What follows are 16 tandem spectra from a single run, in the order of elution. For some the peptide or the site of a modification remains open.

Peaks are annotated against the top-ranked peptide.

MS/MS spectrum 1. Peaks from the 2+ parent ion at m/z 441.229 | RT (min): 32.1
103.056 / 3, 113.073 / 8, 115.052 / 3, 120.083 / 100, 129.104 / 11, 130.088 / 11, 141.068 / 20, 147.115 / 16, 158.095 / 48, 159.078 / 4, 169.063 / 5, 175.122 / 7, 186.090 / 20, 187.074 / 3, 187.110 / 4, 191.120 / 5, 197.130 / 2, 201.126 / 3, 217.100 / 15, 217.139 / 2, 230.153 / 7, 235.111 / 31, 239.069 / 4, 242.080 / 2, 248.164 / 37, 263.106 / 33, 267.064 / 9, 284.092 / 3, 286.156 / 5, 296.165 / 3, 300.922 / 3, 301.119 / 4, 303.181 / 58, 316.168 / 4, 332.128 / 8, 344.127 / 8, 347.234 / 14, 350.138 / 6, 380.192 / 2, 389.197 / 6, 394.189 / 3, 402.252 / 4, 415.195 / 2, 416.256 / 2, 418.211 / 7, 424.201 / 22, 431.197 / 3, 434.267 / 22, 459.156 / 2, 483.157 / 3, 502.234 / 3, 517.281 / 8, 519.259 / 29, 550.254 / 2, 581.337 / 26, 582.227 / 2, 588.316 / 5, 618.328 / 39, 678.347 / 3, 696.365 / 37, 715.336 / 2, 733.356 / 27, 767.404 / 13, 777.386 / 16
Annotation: imm F (120.083); y1-H2O (129.104); y1-NH3 (130.088); y1 (147.115); a2 (158.095); int(AD-CO) (159.078); b2-NH3 (169.063); b2 (186.090); int(AD) (187.074); int(SV) (187.110); int(VT) (201.126); int(FS-H2O) (217.100); y2-H2O (230.153); int(FS) (235.111); y2 (248.164); b3-NH3 (284.092); b3 (301.119); int(DFS-H2O) (332.128); y3 (347.234); int(DFS) (350.138); y4-H2O (416.256); y4 (434.267); y5 (581.337); y6 (696.365); y7 (767.404)
Best hit: NADFSVTK (99%)
Probably co-isolated: FDVTDQR (2+), giving y1 (175.122); b2 (263.106); y2 (303.181); y3 (418.211); y4 (519.259); y5 (618.328); y6 (733.356)

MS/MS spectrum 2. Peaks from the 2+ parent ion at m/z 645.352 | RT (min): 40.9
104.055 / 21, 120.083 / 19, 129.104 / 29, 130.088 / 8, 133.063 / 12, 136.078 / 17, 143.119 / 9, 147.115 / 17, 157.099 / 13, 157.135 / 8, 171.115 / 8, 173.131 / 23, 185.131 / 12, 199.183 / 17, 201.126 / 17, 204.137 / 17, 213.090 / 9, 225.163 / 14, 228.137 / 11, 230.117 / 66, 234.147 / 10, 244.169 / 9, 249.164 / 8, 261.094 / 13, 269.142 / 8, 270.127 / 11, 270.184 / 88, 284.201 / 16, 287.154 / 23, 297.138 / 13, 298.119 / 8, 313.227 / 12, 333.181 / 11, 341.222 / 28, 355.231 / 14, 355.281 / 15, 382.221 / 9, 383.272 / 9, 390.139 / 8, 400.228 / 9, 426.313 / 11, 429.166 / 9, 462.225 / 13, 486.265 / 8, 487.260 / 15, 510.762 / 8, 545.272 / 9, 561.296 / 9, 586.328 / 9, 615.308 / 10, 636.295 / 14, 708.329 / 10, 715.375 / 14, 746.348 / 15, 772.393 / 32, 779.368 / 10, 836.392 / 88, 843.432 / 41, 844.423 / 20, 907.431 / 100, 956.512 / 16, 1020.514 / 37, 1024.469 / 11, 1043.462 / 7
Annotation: imm M (104.055); a2 (129.104); y1-NH3 (130.088); int(GI-CO) (143.119); y1 (147.115); b2 (157.099); int(IA-CO) (157.135); int(GI) (171.115); int(IA) (185.131); y2 (204.137); b3 (270.184); int(GII) (284.201); y3 (333.181); b4 (383.272); y4 (462.225); y10++ (510.762); y5 (561.296); y6 (708.329); y7-CH4SO (715.375); y8-CH4SO (772.393); y7 (779.368); y8 (836.392); y9-CH4SO (843.432); y9 (907.431); y10-CH4SO (956.512); y10 (1020.514)
Best hit: VGIIAGAM[+15.9949]VEEGK (99%)

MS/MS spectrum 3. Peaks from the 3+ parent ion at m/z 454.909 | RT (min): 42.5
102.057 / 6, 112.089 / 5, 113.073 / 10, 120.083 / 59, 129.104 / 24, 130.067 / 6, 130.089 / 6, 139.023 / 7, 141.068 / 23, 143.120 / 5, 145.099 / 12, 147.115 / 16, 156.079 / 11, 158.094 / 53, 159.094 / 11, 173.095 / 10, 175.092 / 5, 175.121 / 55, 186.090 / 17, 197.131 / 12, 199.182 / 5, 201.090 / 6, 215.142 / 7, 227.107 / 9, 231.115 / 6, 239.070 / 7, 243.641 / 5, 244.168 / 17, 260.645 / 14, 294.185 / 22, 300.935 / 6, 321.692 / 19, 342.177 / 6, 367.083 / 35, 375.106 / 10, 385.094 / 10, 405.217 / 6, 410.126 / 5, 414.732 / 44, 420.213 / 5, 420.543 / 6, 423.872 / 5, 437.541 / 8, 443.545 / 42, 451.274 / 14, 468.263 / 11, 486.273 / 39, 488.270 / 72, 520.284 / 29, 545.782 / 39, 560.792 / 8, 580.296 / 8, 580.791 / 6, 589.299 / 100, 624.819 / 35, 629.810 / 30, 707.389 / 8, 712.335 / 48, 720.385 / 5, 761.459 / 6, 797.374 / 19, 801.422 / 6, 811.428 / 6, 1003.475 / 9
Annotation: a1 (102.057); imm R-NH3 (112.089); imm F (120.083); y1-H2O (129.104); y1-NH3 (130.089); y1 (147.115); a2 (215.142); b4++ (243.641); y4++ (260.645); y2 (294.185); y3-H2O (405.217); b4-H2O (468.263); b4 (486.273); y4 (520.284); y9++ (560.792); b6-H2O (712.335)
Best hit: ELSREDLPEFK (99%)

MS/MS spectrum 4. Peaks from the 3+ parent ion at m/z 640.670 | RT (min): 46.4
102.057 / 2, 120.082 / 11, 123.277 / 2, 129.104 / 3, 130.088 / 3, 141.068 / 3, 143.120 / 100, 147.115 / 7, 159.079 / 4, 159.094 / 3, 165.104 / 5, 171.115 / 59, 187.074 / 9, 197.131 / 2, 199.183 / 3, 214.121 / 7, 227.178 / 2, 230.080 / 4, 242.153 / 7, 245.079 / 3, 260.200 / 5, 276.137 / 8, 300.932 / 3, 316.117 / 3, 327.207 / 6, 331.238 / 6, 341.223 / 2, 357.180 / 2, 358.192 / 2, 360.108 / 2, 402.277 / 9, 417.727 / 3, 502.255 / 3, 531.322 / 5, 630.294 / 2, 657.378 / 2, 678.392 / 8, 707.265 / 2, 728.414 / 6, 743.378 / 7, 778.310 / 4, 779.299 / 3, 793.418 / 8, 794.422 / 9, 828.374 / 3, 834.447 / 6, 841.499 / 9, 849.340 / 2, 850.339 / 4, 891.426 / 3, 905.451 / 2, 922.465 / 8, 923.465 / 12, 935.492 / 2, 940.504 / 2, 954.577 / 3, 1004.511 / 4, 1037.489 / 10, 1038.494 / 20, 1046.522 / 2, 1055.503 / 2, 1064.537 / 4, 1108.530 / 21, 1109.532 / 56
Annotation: imm E (102.057); imm F (120.082); y1-H2O (129.104); y1-NH3 (130.088); y1 (147.115); y2 (260.200); y7++ (417.727); b6 (630.294); b7 (743.378); y7 (834.447); y8 (935.492); y9-H2O (1046.522); y9 (1064.537)
Best hit: TDNKGNLIETPNDTFLK (90%)
Probably co-isolated: AVADEDFEAALK (2+), giving b2 (171.115); b3 (242.153); y3 (331.238); b4 (357.180); y4 (402.277); y5 (531.322); y6 (678.392); y7 (793.418); y8 (922.465); y9 (1037.489); y10 (1108.530)

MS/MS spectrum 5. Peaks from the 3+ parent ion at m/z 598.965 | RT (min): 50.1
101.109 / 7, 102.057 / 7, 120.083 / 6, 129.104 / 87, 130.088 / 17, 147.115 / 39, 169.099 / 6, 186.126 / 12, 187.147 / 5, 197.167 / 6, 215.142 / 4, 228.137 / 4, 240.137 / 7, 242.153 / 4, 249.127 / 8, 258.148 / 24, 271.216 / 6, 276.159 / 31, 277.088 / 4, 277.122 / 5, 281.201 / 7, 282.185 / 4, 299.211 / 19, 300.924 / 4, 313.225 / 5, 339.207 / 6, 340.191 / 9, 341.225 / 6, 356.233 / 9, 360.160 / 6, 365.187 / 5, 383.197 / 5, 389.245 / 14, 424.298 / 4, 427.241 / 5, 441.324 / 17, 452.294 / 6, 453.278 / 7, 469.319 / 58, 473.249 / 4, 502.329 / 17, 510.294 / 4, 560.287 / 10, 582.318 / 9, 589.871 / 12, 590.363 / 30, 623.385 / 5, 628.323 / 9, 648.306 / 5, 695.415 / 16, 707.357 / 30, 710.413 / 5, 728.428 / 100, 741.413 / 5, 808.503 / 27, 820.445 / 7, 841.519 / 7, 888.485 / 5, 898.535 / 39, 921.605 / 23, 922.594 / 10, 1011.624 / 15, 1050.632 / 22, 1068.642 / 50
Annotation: a1 (102.057); imm F (120.083); b4-H2O (383.197); y6 (628.323); y11++ (648.306); y7 (741.413); y8 (888.485)
Best hit: EGLTVMEM[+15.9949]FISTHGAR (45%) / EGLTVM[+15.9949]EMFISTHGAR (45%)
Positional isomers that this scan does not fully resolve.

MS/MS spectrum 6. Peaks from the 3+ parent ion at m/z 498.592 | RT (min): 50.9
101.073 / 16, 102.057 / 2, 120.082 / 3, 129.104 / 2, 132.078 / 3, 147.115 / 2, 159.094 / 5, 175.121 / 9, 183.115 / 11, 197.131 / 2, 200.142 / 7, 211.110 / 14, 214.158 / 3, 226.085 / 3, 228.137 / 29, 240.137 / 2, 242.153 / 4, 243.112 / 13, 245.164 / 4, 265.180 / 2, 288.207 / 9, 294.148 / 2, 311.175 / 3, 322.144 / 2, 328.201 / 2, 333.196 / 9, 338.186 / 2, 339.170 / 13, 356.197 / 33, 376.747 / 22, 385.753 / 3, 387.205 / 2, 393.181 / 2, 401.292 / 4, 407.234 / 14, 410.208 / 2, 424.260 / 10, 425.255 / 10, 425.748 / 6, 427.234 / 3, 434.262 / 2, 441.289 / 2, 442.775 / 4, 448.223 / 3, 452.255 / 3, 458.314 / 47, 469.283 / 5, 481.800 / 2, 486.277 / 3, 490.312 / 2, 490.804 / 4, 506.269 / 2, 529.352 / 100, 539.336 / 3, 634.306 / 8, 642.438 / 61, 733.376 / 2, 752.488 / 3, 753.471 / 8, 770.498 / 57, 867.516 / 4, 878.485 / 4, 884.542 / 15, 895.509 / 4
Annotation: imm Q (101.073); a1 (102.057); imm F (120.082); y1-H2O (129.104); y1 (147.115); imm W (159.094); b2-H2O (240.137); y2 (333.196); b3-H2O (387.205); y3 (448.223); b4-H2O (486.277); y4 (634.306); y5 (733.376)
Best hit: EKFVEQVWDWK (90%)
Probably co-isolated: LNQLAGLLR (2+), giving y1 (175.121); b2 (228.137); y2 (288.207); b3 (356.197); y3 (401.292); y4 (458.314); b4 (469.283); y5 (529.352); y6 (642.438); y7 (770.498); y8 (884.542)

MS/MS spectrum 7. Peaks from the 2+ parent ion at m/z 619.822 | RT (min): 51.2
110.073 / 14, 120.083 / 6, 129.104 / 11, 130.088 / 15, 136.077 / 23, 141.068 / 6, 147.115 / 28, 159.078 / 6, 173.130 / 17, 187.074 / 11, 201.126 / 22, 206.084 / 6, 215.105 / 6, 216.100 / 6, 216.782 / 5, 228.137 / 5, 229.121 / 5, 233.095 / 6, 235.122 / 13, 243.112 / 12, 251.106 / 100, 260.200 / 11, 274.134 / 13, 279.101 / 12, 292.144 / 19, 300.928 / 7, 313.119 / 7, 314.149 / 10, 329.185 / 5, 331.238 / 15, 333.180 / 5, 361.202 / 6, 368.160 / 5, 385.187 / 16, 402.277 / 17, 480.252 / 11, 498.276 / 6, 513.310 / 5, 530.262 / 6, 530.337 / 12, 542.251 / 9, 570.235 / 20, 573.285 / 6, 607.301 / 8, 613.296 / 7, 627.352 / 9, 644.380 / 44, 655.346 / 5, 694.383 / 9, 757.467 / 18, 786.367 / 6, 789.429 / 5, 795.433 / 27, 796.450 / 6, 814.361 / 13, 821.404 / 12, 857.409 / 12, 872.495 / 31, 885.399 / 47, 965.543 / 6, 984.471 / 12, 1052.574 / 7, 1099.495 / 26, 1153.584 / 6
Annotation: imm F (120.083); y1-H2O (129.104); y1-NH3 (130.088); y1 (147.115); a2 (159.078); b2 (187.074); b4-H2O (313.119); y3 (333.180); y4 (480.252); y6 (694.383); y7 (795.433); y9 (965.543); y10 (1052.574)
Best hit: ADSGLTTIFGEK (99%)

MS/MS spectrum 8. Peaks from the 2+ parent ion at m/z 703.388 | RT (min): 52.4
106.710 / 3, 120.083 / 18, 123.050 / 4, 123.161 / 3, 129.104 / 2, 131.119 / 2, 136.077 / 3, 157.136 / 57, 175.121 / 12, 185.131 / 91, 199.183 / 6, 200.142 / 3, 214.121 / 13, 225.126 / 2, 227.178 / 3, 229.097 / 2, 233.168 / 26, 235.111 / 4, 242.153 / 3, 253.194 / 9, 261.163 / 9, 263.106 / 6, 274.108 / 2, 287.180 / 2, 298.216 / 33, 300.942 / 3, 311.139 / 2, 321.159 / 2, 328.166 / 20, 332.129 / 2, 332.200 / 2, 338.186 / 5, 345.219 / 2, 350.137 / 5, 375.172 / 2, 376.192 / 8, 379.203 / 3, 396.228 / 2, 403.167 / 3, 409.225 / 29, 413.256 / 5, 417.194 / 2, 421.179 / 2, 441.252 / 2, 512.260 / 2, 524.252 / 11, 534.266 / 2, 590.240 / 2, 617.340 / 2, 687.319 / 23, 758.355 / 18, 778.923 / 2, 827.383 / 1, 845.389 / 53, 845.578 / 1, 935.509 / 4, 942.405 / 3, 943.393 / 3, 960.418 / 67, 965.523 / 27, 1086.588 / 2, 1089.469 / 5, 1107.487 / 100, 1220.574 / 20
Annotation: y1-H2O (129.104); imm Y (136.077); y2-H2O (200.142); b2 (214.121); b3-NH3 (311.139); b3 (328.166); a4 (413.256); b4 (441.252); y4 (512.260); y9 (965.523)
Best hit: VNNIPALTAYMAK (90%)
Probably co-isolated: ALIFDSAYDAYR (2+), giving y1 (175.121); b2 (185.131); b3 (298.216); y2 (338.186); y3 (409.225); y4 (524.252); y5 (687.319); y6 (758.355); y7 (845.389); y8 (960.418); y9 (1107.487); y10 (1220.574)

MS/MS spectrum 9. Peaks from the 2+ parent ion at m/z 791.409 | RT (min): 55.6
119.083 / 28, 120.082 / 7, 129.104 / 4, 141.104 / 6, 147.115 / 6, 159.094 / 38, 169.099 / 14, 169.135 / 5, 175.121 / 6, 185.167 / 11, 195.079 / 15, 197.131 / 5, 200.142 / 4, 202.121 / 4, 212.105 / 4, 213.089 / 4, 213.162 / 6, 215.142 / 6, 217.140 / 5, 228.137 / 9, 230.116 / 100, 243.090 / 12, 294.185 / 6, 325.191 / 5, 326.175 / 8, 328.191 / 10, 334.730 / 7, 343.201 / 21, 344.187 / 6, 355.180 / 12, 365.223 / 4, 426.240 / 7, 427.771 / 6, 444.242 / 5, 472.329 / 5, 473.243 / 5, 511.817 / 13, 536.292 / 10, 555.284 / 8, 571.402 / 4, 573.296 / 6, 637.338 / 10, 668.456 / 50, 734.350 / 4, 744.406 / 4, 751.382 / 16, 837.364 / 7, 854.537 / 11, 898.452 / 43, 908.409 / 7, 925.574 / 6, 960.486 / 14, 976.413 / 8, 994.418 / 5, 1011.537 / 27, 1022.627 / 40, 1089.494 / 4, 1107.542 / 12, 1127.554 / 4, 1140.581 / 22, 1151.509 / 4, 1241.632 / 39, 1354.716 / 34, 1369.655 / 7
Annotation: imm F (120.082); y1 (175.121); a2 (185.167); b2 (213.162); b3 (328.191); y7 (744.406); y9 (960.486); y12 (1369.655)
Best hit: IVDFFSENADAVVR (90%)

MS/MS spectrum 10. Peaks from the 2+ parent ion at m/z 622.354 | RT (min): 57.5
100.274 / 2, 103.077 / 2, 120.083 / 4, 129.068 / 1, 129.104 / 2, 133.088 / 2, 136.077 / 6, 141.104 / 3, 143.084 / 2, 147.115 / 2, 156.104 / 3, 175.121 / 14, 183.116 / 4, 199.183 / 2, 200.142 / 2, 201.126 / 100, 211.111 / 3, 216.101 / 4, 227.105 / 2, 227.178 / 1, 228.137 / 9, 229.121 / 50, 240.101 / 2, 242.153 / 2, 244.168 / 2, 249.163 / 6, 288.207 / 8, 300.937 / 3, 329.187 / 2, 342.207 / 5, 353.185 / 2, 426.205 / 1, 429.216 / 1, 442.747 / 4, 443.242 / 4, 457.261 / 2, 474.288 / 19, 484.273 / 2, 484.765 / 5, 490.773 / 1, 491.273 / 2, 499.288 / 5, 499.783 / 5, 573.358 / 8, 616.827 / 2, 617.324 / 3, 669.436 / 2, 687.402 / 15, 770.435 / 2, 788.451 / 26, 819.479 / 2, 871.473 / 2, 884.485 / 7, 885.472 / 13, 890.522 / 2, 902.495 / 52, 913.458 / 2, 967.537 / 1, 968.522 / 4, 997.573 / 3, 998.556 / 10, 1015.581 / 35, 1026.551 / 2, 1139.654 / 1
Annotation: y1 (175.121); int(IL-CO) (199.183); int(LN-CO) (200.142); a2 (201.126); b2-H2O (211.111); int(NT) (216.101); int(IL) (227.178); int(LN) (228.137); b2 (229.121); y2 (288.207); int(LNT) (329.187); b3 (342.207); int(NTNV) (429.216); y7-H2O++ (442.747); y7-NH3++ (443.242); y3-NH3 (457.261); y3 (474.288); y8-H2O++ (499.288); y8-NH3++ (499.783); y4 (573.358); y5 (687.402); y6-H2O (770.435); y6 (788.451); y7-H2O (884.485); y7-NH3 (885.472); y7 (902.495); y8-H2O (997.573); y8-NH3 (998.556); y8 (1015.581)
Best hit: DILNTNVWLR (99%)

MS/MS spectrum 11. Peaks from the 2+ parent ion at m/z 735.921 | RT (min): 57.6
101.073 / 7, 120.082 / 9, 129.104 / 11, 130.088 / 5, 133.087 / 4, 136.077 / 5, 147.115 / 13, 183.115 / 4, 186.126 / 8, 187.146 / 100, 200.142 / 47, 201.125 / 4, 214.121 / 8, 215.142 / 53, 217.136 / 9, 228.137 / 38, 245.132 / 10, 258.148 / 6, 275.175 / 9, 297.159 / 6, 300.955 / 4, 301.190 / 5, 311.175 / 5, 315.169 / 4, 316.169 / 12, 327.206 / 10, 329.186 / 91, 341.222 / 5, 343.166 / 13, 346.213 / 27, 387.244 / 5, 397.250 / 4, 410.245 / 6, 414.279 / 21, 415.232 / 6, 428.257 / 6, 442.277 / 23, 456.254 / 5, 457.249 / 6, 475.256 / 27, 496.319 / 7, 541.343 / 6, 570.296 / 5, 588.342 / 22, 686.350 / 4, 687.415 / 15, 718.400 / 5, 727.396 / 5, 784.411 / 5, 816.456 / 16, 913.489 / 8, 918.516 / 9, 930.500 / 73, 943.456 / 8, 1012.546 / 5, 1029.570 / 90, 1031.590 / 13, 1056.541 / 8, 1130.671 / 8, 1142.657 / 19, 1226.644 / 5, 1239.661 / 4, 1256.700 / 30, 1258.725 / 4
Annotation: imm Q (101.073); y1-H2O (129.104); y1-NH3 (130.088); y1 (147.115); int(VN-CO) (186.126); a2 (187.146); int(LN-CO) (200.142); int(VN) (214.121); b2 (215.142); int(LN) (228.137); y2-NH3 (258.148); y2 (275.175); a3 (301.190); b3-H2O (311.175); int(NIV) (327.206); b3 (329.186); int(LNI) (341.222); int(VNE) (343.166); y3 (346.213); int(IVNE) (456.254); y4-H2O (457.249); y4 (475.256); b5 (541.343); y5 (588.342); y6 (687.415); y7 (816.456); y8 (930.500); y9-NH3 (1012.546); y9 (1029.570); y10 (1142.657); y11 (1256.700)
Best hit: TLNIVNEVLEAQK (99%)

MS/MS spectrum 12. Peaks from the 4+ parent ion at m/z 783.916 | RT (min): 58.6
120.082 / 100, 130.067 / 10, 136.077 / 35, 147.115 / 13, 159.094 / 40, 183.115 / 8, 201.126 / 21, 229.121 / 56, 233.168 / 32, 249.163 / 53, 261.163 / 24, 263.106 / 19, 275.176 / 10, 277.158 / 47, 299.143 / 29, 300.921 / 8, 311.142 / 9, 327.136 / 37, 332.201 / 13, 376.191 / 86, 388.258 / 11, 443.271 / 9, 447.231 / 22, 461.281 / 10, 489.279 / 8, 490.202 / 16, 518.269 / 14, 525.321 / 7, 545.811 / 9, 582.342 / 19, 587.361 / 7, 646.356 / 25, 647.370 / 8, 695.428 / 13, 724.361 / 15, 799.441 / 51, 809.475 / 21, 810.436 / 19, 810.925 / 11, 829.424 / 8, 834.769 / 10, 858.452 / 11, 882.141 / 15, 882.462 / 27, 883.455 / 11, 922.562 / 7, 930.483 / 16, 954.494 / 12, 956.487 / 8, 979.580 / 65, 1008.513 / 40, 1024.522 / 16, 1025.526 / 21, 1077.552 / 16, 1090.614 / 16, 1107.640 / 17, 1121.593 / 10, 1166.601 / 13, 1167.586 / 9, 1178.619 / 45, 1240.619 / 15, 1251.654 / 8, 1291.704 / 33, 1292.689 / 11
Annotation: imm F (120.082); imm Y (136.077); y1 (147.115); imm W (159.094); a2 (201.126); b2 (229.121); int(FL-CO) (233.168); int(FL) (261.163); int(DF) (263.106); y2 (275.176); int(PDN) (327.136); int(FLA) (332.201); b3 (376.191); y3 (388.258); int(DFLA) (447.231); a4 (461.281); b4 (489.279); int(YPDN) (490.202); y4 (525.321); y10-NH3++ (545.811); y5 (582.342); y11++ (647.370); y6 (695.428); y7 (809.475); y14++ (810.436); y23+++ (834.769); y24+++ (858.452); y15-NH3++ (883.455); y8 (922.562); y9 (979.580); y18++ (1024.522); y10-NH3 (1090.614); y10 (1107.640); y21++ (1166.601); y23++ (1251.654)
Best hit: IDFLAAGIGNIHGAYPDNWQGLNLGHLQK (99%)

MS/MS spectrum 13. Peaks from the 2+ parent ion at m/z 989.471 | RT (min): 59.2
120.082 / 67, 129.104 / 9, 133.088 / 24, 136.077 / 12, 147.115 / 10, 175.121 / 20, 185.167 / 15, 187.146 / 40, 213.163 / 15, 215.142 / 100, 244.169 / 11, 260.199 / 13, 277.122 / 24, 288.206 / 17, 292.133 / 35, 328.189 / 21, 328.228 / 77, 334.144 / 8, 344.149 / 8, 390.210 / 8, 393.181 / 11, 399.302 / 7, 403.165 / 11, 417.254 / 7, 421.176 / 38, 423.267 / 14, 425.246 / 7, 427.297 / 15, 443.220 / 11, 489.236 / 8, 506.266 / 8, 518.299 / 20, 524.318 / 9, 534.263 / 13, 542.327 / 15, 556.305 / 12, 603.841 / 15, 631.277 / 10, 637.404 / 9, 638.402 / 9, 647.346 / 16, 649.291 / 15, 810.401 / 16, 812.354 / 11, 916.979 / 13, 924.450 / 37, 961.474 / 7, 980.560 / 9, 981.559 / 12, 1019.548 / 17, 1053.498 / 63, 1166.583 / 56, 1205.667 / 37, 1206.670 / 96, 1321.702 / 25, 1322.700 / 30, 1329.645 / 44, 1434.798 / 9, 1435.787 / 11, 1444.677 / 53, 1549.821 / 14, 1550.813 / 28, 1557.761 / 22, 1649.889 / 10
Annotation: imm F (120.082); imm Y (136.077); y1 (175.121); int(FE) (277.122); y2 (288.206); b3 (292.133); int(GFE) (334.144); int(FEL) (390.210); a4 (393.181); b4-H2O (403.165); y3 (417.254); b4 (421.176); a5 (506.266); y4 (518.299); b5 (534.263); b6-H2O (631.277); y5 (647.346); b6 (649.291); y6 (810.401); b7 (812.354); y7 (924.450); y8 (1053.498); y9 (1166.583); y10 (1329.645); y11 (1444.677); y12 (1557.761)
Best hit: SGFELDYLENYETELR (99%)

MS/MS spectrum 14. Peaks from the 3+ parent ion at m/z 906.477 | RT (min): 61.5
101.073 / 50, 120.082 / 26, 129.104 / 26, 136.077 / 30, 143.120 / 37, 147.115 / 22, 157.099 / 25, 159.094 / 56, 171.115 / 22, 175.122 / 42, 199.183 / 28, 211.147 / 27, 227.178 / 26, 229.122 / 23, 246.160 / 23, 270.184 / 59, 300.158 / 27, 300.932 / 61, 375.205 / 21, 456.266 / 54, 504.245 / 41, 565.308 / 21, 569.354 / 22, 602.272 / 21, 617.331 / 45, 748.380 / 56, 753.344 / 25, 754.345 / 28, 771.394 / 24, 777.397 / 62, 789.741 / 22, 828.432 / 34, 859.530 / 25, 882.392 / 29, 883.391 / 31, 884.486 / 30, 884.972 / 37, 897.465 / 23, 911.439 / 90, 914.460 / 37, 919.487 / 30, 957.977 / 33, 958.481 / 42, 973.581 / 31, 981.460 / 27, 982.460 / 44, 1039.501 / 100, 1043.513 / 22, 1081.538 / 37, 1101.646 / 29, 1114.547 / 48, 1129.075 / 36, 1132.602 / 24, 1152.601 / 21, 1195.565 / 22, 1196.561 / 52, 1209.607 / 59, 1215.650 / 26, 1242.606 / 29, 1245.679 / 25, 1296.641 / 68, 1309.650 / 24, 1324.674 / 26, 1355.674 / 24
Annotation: imm Q (101.073); y1-H2O (129.104); y1 (147.115); b2 (229.122); b3 (300.158); b6 (602.272); y8 (859.530); y9 (973.581); y10 (1101.646); y22++ (1209.607)
Best hit: IDAMGNPQLTM[+15.9949]NTNVQNSLLNALTK (70%) / IDAM[+15.9949]GNPQLTMNTNVQNSLLNALTK (20%)
Positional isomers that this scan does not fully resolve.

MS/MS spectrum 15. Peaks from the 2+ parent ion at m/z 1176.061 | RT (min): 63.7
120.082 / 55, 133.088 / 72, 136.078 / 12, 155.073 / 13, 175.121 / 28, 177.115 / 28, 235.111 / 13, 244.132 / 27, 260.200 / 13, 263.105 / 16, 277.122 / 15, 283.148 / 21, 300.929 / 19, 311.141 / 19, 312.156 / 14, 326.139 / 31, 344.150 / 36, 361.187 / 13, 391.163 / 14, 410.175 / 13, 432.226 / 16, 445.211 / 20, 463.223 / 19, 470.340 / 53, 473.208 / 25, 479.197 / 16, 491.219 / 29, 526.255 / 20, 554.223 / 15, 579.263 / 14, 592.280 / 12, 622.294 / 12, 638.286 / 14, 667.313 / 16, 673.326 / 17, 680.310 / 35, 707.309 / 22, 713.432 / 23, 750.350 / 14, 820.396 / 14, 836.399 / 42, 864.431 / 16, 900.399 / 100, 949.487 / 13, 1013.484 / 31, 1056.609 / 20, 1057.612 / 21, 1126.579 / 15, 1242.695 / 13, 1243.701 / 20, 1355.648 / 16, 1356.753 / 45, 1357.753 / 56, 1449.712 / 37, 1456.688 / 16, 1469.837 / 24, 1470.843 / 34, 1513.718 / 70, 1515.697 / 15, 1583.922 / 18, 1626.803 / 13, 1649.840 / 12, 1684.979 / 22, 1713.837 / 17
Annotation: imm F (120.082); imm Y (136.078); y1 (175.121); b3-H2O (326.139); b3 (344.150); y3 (361.187); int(DFF) (410.175); y4 (432.226); a4 (463.223); b4-H2O (473.208); b4 (491.219); y5 (579.263); b5 (638.286); y6 (680.310); b6-H2O (707.309); b7-H2O (820.396); y8-CH4SO (836.399); y8 (900.399); y9-CH4SO (949.487); y9 (1013.484); y10 (1126.579); y12 (1355.648); y14-CH4SO (1449.712); y13 (1456.688); y14 (1513.718); y15 (1626.803); y16-CH4SO (1649.840); y16 (1713.837)
Best hit: EVDFFSIGTNDLIGYTM[+15.9949]AADR (99%)

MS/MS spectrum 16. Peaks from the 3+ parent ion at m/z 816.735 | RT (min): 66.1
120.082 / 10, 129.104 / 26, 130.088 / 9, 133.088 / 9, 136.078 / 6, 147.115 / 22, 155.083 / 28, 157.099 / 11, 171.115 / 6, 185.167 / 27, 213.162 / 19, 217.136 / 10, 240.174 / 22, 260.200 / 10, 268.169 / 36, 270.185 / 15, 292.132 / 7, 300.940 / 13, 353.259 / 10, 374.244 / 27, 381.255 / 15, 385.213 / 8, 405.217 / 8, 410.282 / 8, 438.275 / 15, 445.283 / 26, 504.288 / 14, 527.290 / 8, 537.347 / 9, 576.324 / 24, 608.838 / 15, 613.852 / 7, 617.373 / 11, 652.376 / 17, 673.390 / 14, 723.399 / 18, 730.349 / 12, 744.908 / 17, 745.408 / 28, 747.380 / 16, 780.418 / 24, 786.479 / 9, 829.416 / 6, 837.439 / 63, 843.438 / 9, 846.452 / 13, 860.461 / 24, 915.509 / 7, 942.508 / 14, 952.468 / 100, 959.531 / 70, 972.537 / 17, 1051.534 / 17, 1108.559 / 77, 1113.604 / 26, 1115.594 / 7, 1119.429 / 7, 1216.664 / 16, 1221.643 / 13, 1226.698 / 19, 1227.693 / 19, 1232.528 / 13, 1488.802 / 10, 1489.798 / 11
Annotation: imm F (120.082); imm Y (136.078); y10++ (608.838); y5 (673.390); y6 (786.479); y7 (915.509); y8 (972.537); b9 (1119.429); y10 (1216.664); b10 (1232.528)
Best hit: MASNHYNWDLPFGELAQLWR (90%)
Probably co-isolated: VIGYAIENVPGLLGVDGGFMANIK (3+), giving y1 (147.115); b2 (213.162); y2 (260.200); b3 (270.185); y3 (374.244); y4 (445.283); b5 (504.288); y5 (576.324); b6 (617.373); y7 (780.418); y8 (837.439); b8 (860.461); y9 (952.468); b9 (959.531); y10 (1051.534); y11 (1108.559); b11 (1113.604); y12 (1221.643); b12 (1226.698); y15 (1488.802)

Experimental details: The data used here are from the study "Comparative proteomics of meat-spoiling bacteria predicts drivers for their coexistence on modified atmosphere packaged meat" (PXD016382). Recorded for this sample: material: bacterial cells; medium: meat simulation medium; time: exponential growth phase. The proteins were cleaved with trypsin. The instrument was Q Exactive HF-X, and the fragmentation method was HCD.